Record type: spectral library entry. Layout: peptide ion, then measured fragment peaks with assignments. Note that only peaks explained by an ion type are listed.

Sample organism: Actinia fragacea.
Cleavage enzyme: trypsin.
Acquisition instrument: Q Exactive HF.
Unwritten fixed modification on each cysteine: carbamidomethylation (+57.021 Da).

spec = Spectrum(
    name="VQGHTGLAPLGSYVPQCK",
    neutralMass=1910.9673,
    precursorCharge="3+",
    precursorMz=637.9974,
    peakList=[(110.071, 7.24, "H immonium"), (129.102, 26.25, "y1-H2O"), (136.075, 29.22, "Y immonium"), (183.149, 20.92, "int(PL-CO)"), (200.139, 6.97, "a2"), (211.144, 8.48, "int(PL)"), (226.118, 7.61, "int(PQ)"), (228.134, 10.77, "b2"), (268.165, 6.59, "int(PLG)"), (290.113, 6.40, "y2-NH3"), (307.142, 22.03, "y2"), (386.150, 9.14, "int(PQC)"), (431.231, 14.62, "b9^2+"), (532.253, 100.00, "y4"), (631.321, 14.89, "y5"), (693.365, 11.35, "b7"), (746.393, 9.17, "b8-H2O"), (764.404, 48.07, "b8"), (881.416, 7.96, "y7"), (938.436, 21.47, "y8")]
)
Posterior probability: 0.99

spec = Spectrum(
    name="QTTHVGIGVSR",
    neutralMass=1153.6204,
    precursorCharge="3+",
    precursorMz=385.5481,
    peakList=[(101.071, 8.30, "a1"), (110.071, 30.20, "H immonium"), (129.102, 40.56, "int(VG-CO)"), (157.097, 7.94, "int(VG)"), (158.092, 8.66, "y1-NH3"), (175.118, 50.28, "y1"), (225.608, 8.08, "b4-H2O^2+"), (245.124, 13.42, "y2-NH3"), (262.150, 33.13, "y2"), (303.653, 9.35, "b6-H2O^2+"), (361.219, 11.63, "y3"), (395.203, 6.71, "int(THVG)"), (412.738, 8.58, "y8^2+"), (418.239, 100.00, "y4"), (450.209, 20.45, "b4-H2O"), (451.191, 30.19, "b4-NH3"), (531.324, 12.60, "y5"), (550.260, 13.15, "b5-NH3"), (588.344, 56.10, "y6"), (607.281, 43.75, "b6-NH3"), (687.412, 15.35, "y7")]
)
Posterior probability: 0.99

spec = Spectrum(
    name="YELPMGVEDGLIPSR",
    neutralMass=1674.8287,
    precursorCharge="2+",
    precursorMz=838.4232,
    peakList=[(104.053, 6.62, "M immonium"), (136.075, 25.02, "Y immonium"), (175.118, 13.37, "y1"), (201.105, 14.29, "int(PM-CO)"), (211.143, 7.98, "int(LP)"), (227.175, 8.12, "int(LI)"), (229.099, 7.78, "int(PM)"), (265.117, 47.31, "a2"), (286.121, 12.04, "int(PMG)"), (293.112, 100.00, "b2"), (342.177, 9.03, "y3-NH3"), (359.202, 65.67, "y3"), (385.188, 11.47, "int(PMGV)"), (406.196, 11.63, "b3"), (472.285, 16.88, "y4"), (514.230, 7.67, "int(PMGVE)"), (626.816, 6.92, "y12-H2O^2+"), (635.823, 58.69, "y12^2+"), (642.391, 40.62, "y6"), (692.364, 14.73, "y13^2+"), (757.415, 20.24, "y7"), (886.458, 52.20, "y8"), (1042.551, 51.86, "y10"), (1173.583, 22.89, "y11"), (1270.644, 79.39, "y12")]
)
Posterior probability: 0.99

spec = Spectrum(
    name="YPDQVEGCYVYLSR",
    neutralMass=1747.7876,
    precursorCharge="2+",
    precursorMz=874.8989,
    peakList=[(136.075, 25.77, "Y immonium"), (175.118, 16.90, "y1"), (201.123, 9.53, "int(LS)"), (213.086, 21.05, "int(PD)"), (233.128, 17.22, "a2"), (244.092, 16.82, "int(DQ)"), (261.122, 12.58, "b2"), (262.150, 14.52, "y2"), (341.145, 41.74, "int(PDQ)"), (375.234, 11.57, "y3"), (376.148, 10.36, "b3"), (440.211, 17.11, "int(PDQV)"), (500.231, 7.88, "y8-H2O^2+"), (504.205, 17.22, "b4"), (538.296, 25.98, "y4"), (575.280, 17.57, "a5"), (603.273, 10.17, "b5"), (793.364, 17.42, "y13^2+"), (800.421, 11.30, "y6"), (960.458, 8.08, "y7"), (1017.481, 65.65, "y8"), (1146.523, 100.00, "y9"), (1245.583, 45.54, "y10"), (1356.616, 11.28, "y11-NH3"), (1373.644, 16.75, "y11"), (1488.668, 31.65, "y12")]
)
Posterior probability: 0.99

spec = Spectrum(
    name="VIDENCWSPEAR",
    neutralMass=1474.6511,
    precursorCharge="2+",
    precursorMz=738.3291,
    peakList=[(175.119, 24.70, "y1"), (185.164, 92.87, "a2"), (213.159, 27.94, "b2"), (226.081, 15.80, "int(EN-H2O)"), (244.092, 39.85, "int(EN)"), (245.077, 15.56, "int(DE)"), (246.155, 24.86, "y2"), (328.186, 21.72, "b3"), (472.249, 55.67, "y4"), (559.281, 62.80, "y5"), (745.360, 50.62, "y6"), (905.390, 40.87, "y7"), (1019.438, 64.52, "y8"), (1148.474, 24.45, "y9"), (1263.505, 100.00, "y10")]
)
Posterior probability: 0.90